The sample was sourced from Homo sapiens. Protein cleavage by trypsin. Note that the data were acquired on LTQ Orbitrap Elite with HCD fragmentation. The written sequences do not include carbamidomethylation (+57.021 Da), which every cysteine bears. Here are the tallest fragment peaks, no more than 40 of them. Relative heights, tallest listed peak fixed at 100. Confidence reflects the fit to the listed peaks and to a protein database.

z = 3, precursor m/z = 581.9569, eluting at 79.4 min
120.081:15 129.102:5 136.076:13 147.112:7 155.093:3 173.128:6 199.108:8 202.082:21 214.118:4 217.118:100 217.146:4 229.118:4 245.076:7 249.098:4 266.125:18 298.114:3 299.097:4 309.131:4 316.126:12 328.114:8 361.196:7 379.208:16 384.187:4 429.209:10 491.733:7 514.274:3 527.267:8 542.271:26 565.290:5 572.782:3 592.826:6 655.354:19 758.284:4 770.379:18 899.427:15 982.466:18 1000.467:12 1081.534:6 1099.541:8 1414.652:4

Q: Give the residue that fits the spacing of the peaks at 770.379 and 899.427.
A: The observed gap, 129.048, agrees with the residue mass of glutamate (E), 129.043.

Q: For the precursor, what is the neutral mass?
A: 1742.849 Da [(m/z − 1.00728) × 3].

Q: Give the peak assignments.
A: 136.076 is Y immonium; 199.108 is y2-H2O; 202.082 is int(NS); 214.118 is int(VN); 217.118 is y2; 229.118 is int(ID); 245.076 is int(DE); 249.098 is b2-NH3; 266.125 is b2; 298.114 is int(NSN-H2O); 316.126 is int(NSN); 361.196 is b3-H2O; 379.208 is b3; 429.209 is int(NSNI); 491.733 is b8-H2O++; 514.274 is a4; 542.271 is b4; 655.354 is b5; 770.379 is b6; 899.427 is b7; 982.466 is b8-H2O; 1000.467 is b8; 1081.534 is b9-H2O; 1099.541 is b9; 1414.652 is b12

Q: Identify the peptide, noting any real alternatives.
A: HQLYIDETVNSNIPT
Confidence: almost certain, 99%

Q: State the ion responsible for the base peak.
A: m/z 217.118 represents y2, namely the last 2 residues (PT), charge 1+.